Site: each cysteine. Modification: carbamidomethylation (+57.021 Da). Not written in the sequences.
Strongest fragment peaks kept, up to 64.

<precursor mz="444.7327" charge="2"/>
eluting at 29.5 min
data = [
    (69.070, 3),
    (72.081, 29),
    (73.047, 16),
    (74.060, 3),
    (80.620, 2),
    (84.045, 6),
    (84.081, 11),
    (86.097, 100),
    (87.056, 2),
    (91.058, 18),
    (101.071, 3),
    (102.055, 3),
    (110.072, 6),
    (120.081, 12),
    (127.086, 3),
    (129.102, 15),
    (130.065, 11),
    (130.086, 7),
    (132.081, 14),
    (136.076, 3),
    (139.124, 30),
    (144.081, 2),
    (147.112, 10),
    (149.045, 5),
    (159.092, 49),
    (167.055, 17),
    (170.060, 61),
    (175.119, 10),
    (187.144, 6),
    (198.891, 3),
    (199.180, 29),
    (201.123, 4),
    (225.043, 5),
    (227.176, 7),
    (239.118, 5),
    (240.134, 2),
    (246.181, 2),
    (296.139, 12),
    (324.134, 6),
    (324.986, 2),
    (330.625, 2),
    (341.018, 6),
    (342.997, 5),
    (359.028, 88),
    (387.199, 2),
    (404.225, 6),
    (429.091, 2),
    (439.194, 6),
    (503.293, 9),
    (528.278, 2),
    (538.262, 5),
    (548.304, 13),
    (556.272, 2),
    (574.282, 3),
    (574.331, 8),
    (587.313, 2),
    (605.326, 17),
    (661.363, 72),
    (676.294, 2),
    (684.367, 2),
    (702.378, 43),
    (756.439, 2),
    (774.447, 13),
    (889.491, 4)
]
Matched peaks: 147.112 (y1 +K), 246.181 (y2 +V), 548.304 (y5 +SNT), 605.326 (y6 +G), 702.378 (y7 +P), 129.102 (y1-18), 130.086 (y1-17), 587.313 (y6-18), 684.367 (y7-18), 556.272 (PGSNTV internal), 72.081 (imm V), 74.060 (imm T), 84.081 (imm K-17), 87.056 (imm N), 159.092 (imm W)
Shortlist:
1. WPGSNTVK (99%)
Precursor error: +0.8 ppm | Intensity explained: 24% | Bond coverage: 5 of 7 | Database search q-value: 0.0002 | Neutral mass: 887.451 Da | Stretches of unproven order: S4-T6
Another precursor seems to contribute: ILSAVTQR (2+), giving 175.119 (y1), 227.176 (b2), 404.225 (y3), 503.293 (y4), 574.331 (y5), 661.363 (y6), 774.447 (y7)

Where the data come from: Species: Schistosoma mansoni. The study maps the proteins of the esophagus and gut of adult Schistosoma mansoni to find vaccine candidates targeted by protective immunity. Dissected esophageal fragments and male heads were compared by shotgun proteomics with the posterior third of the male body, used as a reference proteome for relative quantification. enzyme=trypsin.